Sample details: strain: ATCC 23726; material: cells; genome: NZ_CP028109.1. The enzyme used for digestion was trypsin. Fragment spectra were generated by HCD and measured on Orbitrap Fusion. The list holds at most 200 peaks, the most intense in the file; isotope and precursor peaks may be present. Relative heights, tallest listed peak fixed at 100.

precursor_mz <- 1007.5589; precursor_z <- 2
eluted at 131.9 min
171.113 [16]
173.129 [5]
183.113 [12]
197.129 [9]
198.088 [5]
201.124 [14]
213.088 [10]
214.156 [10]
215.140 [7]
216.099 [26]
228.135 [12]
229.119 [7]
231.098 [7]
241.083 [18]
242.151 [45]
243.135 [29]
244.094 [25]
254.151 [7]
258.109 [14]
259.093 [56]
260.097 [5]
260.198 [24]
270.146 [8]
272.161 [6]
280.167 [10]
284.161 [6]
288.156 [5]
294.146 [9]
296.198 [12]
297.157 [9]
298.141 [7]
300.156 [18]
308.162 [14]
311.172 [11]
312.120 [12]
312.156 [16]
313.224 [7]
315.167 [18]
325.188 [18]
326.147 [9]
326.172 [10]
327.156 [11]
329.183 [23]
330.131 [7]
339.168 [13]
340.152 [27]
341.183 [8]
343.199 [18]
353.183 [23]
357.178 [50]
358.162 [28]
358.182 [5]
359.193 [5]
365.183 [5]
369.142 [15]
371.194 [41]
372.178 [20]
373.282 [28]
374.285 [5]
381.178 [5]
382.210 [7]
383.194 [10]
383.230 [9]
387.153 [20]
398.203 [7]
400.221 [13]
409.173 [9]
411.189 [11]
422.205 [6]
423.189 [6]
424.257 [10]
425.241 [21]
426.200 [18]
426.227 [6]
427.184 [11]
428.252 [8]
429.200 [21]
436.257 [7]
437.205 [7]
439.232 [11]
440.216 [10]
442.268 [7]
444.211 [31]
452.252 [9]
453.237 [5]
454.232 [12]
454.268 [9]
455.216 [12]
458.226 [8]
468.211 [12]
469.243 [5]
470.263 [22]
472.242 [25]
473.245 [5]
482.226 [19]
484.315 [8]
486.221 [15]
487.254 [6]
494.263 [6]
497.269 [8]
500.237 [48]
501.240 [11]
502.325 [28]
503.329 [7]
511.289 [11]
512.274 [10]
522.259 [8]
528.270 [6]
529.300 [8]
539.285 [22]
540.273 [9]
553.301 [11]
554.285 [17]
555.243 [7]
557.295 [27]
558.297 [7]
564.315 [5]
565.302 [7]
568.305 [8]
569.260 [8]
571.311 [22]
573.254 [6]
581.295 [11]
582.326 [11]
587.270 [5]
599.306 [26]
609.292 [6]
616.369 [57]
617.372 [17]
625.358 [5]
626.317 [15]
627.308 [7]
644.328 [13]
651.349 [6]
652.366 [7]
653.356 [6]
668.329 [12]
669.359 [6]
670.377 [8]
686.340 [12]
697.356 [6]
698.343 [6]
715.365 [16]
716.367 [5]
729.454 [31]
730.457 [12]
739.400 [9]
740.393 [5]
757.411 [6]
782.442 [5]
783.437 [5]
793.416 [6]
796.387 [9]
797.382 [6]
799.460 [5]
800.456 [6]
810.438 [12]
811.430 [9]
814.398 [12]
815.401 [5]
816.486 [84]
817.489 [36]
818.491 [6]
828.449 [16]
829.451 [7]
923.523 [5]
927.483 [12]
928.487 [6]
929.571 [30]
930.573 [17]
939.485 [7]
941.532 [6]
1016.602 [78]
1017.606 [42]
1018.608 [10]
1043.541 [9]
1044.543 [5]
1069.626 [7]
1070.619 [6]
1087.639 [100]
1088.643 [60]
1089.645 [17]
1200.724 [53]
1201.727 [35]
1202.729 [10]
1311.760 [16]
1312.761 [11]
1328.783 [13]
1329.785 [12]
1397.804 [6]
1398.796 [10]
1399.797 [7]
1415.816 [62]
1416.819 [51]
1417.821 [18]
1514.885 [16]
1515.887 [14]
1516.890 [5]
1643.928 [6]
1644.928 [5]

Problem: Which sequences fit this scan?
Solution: AGIEEVSQLASLSLNELLK (confident)

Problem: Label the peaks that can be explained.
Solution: y_2 +LK (260.20), y_3 +L (373.28), y_4 +E (502.33), y_5 +N (616.37), y_6 +L (729.45), y_7 +S (816.49), y_8 +L (929.57), y_9 +S (1016.60), y_10 +A (1087.64), y_11 +L (1200.72), y_12 +Q (1328.78), y_13 +S (1415.82), y_14 +V (1514.89), y_15 +E (1643.93), b_3 +AGI (242.15), b_4 +E (371.19), b_5 +E (500.24), b_6 +V (599.31), b_7 +S (686.34), b_8 +Q (814.40), b_9 +L (927.48), y_4-H2O (484.32), y_7-NH3 (799.46), y_10-H2O (1069.63), y_12-NH3 (1311.76), y_13-H2O (1397.80), y_13-NH3 (1398.80), b_4-H2O (353.18), b_5-H2O (482.23), b_6-H2O (581.30), b_7-H2O (668.33), b_8-H2O (796.39), a_3 (214.16), a_4 (343.20), a_5 (472.24), a_6 (571.31), int GI (171.11), int SL-CO (173.13), int SL-H2O (183.11), int SQ-H2O (198.09), int SL (201.12), int IE-CO (215.14), int SQ (216.10), int LN (228.14), int EV (229.12), int EE-CO (231.10), int EE-H2O (241.08), int IE (243.14), int NE (244.09), int LAS-H2O (254.15), int EE (259.09), int SLS-H2O (270.15), int LAS (272.16), int SLS (288.16), int VSQ-H2O (297.16), int GIE (300.16), int SQL-H2O (311.17), int VSQ (315.17), int SQL (329.18), int LNE-H2O (339.17), int EEV-H2O (340.15), int LNE (357.18), int EEV (358.16), int ASLS (359.19), int IEE (372.18), int SQLA (400.22), int VSQL (428.25), int GIEE (429.20), int EVSQ (444.21), int LNEL (470.26), int EE isotope (260.10), int LNE isotope (358.18), y_3 isotope (374.29), a_5 isotope (473.25), b_5 isotope (501.24), y_4 isotope (503.33), y_5 isotope (617.37), y_6 isotope (730.46), b_8 isotope (815.40), y_7 isotope (817.49), y_7 2nd isotope (818.49), b_9 isotope (928.49), y_8 isotope (930.57), y_9 isotope (1017.61), y_9 2nd isotope (1018.61), y_10 isotope (1088.64), y_10 2nd isotope (1089.65), y_11 isotope (1201.73), y_11 2nd isotope (1202.73), y_12-NH3 isotope (1312.76), y_12 isotope (1329.79), y_13-NH3 isotope (1399.80), y_13 isotope (1416.82), y_13 2nd isotope (1417.82), y_14 isotope (1515.89), y_14 2nd isotope (1516.89), y_15 isotope (1644.93)

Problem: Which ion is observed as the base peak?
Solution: m/z: 1087.639 | Ion: y_10 | Description: the last 10 residues (ASLSLNELLK), charge 1+